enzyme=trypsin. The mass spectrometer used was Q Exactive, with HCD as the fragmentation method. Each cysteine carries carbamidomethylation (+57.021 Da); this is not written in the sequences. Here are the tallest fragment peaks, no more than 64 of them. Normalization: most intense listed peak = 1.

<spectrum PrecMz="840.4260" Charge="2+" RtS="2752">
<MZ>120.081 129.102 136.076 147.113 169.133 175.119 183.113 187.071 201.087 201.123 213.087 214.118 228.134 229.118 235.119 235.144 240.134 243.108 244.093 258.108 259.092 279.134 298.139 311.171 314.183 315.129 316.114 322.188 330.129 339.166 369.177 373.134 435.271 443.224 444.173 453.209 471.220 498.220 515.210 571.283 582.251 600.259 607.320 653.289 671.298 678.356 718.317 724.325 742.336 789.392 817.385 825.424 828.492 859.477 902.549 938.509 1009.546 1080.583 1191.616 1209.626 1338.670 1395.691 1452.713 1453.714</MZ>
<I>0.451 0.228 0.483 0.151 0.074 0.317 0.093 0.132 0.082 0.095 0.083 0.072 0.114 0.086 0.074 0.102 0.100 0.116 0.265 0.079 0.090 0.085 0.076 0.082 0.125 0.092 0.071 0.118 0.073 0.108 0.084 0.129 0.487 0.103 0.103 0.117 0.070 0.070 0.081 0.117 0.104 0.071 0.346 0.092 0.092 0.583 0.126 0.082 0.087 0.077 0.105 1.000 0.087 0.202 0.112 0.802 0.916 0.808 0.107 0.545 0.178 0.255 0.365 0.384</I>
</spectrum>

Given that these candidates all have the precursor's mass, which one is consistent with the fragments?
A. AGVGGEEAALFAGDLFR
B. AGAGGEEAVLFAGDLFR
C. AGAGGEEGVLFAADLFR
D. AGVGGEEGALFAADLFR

(A)
Matched b and y ions per candidate: 18 for A, 8 for B, 3 for C and 11 for D.

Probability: 0.99
Peak identities: [(825.42, "y(7)"), (1009.55, "y(9)"), (1080.58, "y(10)"), (938.51, "y(8)"), (678.36, "y(6)"), (1209.63, "y(11)"), (435.27, "y(3)"), (120.08, "immonium F"), (1453.71, "y(14) 13C"), (1452.71, "y(14)"), (607.32, "y(5)"), (175.12, "y(1)"), (244.09, "int. GGE"), (1395.69, "y(13)"), (1338.67, "y(12)"), (187.07, "int. GE"), (373.13, "int. GGEE"), (322.19, "y(2)"), (453.21, "b(6)-H2O"), (228.13, "b(3)"), (1191.62, "y(11)-H2O"), (582.25, "b(7)-H2O"), (443.22, "a(6)"), (201.12, "int. DL-CO"), (653.29, "b(8)-H2O"), (671.30, "b(8)"), (259.09, "int. EE"), (742.34, "b(9)"), (229.12, "int. DL"), (201.09, "int. EA"), (724.33, "b(9)-H2O"), (330.13, "int. EEA"), (214.12, "int. GVG"), (600.26, "b(7)"), (316.11, "int. GEE"), (471.22, "b(6)")]